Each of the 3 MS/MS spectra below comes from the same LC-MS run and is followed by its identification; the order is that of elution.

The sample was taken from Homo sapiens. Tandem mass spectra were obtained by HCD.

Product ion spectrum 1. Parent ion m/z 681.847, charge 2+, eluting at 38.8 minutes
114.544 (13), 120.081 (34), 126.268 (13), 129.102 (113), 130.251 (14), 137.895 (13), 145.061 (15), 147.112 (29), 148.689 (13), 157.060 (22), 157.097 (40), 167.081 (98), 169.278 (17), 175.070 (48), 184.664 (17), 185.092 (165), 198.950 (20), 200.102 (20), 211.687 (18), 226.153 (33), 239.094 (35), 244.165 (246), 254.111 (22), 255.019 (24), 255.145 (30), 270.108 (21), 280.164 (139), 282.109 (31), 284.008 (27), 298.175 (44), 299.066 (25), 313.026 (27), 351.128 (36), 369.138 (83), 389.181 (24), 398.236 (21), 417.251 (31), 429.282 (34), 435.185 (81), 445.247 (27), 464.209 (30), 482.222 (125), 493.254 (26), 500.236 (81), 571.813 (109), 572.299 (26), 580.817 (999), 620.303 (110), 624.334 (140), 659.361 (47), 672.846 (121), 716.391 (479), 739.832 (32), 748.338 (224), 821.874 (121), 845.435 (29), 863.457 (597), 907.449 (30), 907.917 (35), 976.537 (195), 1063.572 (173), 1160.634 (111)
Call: N(+0.98)SPSLFGTEGKPK (99%)
Chemical formula: C60H95N15O21; Calculated mass: 1361.6827 Da; Order not fixed by the main ion series: T8-E9, G10-K11
Identified fragments: 147.112 y1 | 244.165 y2 | 429.282 y4 | 659.361 y6 | 716.391 y7 | 863.457 y8 | 976.537 y9 | 1063.572 y10 | 1160.634 y11 | 580.817 y11 2+ | 624.334 y12 2+ | 500.236 b5 | 129.102 y1-H2O | 226.153 y2-H2O | 571.813 y11-H2O 2+ | 572.299 y11-NH3 2+ | 282.109 b3-H2O | 369.138 b4-H2O | 482.222 b5-H2O | 175.070 a2 | 672.846 precursor-H2O 2+ | 157.097 SP-CO internal | 167.081 SP-H2O internal | 185.092 SP internal | 280.164 PSL-H2O internal | 298.175 PSL internal | 435.185 FGTE internal | 120.081 immonium F

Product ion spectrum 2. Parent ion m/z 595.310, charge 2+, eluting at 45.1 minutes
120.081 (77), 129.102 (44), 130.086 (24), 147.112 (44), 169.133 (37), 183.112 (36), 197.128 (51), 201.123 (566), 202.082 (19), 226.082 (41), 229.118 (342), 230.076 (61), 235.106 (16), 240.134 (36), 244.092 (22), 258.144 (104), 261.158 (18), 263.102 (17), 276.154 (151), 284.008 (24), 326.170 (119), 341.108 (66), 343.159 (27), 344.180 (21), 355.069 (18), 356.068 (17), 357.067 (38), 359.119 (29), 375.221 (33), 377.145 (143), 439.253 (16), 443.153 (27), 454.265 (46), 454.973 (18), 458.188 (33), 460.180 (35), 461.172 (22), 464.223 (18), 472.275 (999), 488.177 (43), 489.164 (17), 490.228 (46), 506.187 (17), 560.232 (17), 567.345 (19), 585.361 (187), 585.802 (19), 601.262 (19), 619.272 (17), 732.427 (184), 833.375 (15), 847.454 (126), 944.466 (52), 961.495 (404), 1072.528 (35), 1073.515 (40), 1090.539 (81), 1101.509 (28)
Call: VENDFLPVEK (99%)
Chemical formula: C54H84N12O18; Calculated mass: 1188.6027 Da; Order not fixed by the main ion series: none
Identified fragments: 147.112 y1 | 276.154 y2 | 375.221 y3 | 472.275 y4 | 585.361 y5 | 732.427 y6 | 847.454 y7 | 961.495 y8 | 1090.539 y9 | 229.118 b2 | 343.159 b3 | 458.188 b4 | 129.102 y1-H2O | 130.086 y1-NH3 | 258.144 y2-H2O | 454.265 y4-H2O | 567.345 y5-H2O | 944.466 y8-NH3 | 1072.528 y9-H2O | 1073.515 y9-NH3 | 201.123 a2 | 169.133 PV-CO internal | 197.128 PV internal | 202.082 ND-CO internal | 226.082 EN-H2O internal | 230.076 ND internal | 235.106 DF-CO internal | 244.092 EN internal | 261.158 FL internal | 263.102 DF internal | 326.170 PVE internal | 341.108 END-H2O internal | 359.119 END internal | 377.145 NDF internal | 439.253 LPVE internal | 490.228 NDFL internal | 506.187 ENDF internal | 120.081 immonium F

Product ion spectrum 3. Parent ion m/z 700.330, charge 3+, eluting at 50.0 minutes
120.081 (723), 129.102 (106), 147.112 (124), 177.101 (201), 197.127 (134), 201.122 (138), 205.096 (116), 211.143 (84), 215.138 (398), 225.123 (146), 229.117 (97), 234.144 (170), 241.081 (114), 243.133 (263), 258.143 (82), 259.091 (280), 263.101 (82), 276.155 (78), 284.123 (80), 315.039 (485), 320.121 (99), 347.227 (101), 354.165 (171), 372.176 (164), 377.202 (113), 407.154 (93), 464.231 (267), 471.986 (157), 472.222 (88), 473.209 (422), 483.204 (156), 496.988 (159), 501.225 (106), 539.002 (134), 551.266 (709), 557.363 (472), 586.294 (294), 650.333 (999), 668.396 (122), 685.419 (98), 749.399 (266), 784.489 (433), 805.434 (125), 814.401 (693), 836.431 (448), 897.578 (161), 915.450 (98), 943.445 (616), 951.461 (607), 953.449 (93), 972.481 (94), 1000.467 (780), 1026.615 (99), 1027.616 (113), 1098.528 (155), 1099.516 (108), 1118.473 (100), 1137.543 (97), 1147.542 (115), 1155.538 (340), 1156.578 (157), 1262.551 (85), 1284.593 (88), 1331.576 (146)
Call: RSNDIDLEGFDSVVSSTEK as its M+1 isotope (90%)
Chemical formula: C87H140N24O36; Calculated mass: 2096.9862 Da; Order not fixed by the main ion series: R1-D4, D6-L7
Identified fragments: 147.112 y1 | 276.155 y2 | 377.202 y3 | 464.231 y4 | 551.266 y5 | 650.333 y6 | 749.399 y7 | 836.431 y8 | 951.461 y9 | 1098.528 y10 | 1155.538 y11 | 1284.593 y12 | 473.209 b4 | 586.294 b5 | 814.401 b7 | 943.445 b8 | 472.222 b8 2+ | 1000.467 b9 | 1147.542 b10 | 1262.551 b11 | 129.102 y1-H2O | 258.143 y2-H2O | 1137.543 y11-H2O | 1331.576 b12-H2O | 915.450 a8 | 177.101 GF-CO internal | 201.122 DI-CO internal | 205.096 GF internal | 215.138 LE-CO internal | 225.123 LE-H2O internal | 229.117 DI internal | 243.133 LE internal | 263.101 FD internal | 320.121 GFD internal | 407.154 GFDS internal | 120.081 immonium F